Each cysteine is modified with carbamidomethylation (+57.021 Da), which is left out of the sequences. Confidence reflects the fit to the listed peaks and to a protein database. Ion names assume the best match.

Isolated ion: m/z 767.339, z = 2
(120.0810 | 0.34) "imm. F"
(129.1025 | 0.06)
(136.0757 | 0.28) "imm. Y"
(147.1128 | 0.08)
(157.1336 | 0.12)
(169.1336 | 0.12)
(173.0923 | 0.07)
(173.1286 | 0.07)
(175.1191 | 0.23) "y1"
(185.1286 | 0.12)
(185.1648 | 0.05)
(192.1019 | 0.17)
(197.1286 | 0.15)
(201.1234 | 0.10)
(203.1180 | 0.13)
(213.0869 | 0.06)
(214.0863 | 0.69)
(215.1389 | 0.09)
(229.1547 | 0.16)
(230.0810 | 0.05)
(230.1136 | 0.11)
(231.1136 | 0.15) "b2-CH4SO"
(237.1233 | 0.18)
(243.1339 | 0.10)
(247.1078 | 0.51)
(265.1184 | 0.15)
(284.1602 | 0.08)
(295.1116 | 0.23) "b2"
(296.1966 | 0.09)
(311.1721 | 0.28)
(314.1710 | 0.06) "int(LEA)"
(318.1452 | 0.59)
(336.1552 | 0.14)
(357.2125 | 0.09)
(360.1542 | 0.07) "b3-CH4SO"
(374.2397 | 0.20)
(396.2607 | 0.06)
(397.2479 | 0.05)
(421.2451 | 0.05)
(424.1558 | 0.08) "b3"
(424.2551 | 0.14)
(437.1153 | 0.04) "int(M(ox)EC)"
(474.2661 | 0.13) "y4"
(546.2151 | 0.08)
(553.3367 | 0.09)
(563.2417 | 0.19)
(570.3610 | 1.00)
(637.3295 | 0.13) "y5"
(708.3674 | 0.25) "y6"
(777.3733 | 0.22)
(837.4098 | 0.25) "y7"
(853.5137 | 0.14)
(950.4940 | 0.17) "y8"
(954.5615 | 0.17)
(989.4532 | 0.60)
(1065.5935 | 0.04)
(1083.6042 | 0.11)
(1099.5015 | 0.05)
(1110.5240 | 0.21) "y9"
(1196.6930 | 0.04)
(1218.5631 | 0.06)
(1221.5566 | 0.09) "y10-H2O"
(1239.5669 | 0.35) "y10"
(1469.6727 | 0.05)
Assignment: FM(ox)ECLEAYGLER
Reliability: almost certain, 99%
Close rivals: n/a
Monoisotopic mass: 1532.6640 Da
Matched intensity: 28%
Backbone bonds with an ion: 8 of 11
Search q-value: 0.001
Organism: Spodoptera frugiperda
Order not shown by the fragments: F1-M2, G9-E11

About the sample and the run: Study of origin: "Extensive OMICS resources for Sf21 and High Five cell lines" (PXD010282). Species in the dataset: Spodoptera frugiperda and Trichoplusia ni. Conditions of this sample: strain: Sf21; material: cells; extract: tryptic peptides, high pH reversed-phase prefractionated; method: MaxQuant Andromeda peak list, HCD FTMS. Enzyme: trypsin. Multiply charged fragments may be listed at their singly charged m/z, since the data were charge-deconvoluted.